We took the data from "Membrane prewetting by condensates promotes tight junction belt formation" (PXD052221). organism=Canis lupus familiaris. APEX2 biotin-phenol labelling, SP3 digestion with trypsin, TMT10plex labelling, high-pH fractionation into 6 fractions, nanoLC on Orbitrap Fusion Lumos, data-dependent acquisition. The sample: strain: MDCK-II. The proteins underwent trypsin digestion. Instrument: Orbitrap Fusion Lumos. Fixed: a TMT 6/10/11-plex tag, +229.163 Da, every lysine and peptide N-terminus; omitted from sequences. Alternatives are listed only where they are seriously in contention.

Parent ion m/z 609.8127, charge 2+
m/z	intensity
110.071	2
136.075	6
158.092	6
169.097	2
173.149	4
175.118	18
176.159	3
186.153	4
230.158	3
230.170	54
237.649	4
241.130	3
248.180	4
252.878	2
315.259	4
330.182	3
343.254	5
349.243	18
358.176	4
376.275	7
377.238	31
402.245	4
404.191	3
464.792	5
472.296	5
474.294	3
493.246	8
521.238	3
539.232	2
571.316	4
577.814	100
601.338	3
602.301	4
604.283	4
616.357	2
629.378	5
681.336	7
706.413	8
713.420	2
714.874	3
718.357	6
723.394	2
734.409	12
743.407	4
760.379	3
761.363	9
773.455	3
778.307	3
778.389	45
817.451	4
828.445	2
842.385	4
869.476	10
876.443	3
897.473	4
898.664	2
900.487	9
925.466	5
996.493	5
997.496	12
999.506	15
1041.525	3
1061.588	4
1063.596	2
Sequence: FPPYYM(+15.99)R (prob. 0.95)
Modified residues: oxidation on M6
Chemical formula: C56[13C]4H84N11[15N]O13S
Calculated mass: 1217.6106 Da
Share of listed intensity explained: 61%
Precursor neutral mass: 1217.611 Da
Residues whose order the peaks leave open: P3-Y4
Peak labels: 136.08 is imm(Y) | 158.09 is y1-NH3 | 175.12 is y1 | 230.17 is whole tag | 349.24 is a1 | 377.24 is b1 | 474.29 is b2 | 577.81 is precursor-CH4SO 2+ | 681.34 is y5-CH4SO | 706.41 is a4 | 734.41 is b4 | 778.39 is y6-CH4SO | 842.39 is y6 | 869.48 is a5 | 897.47 is b5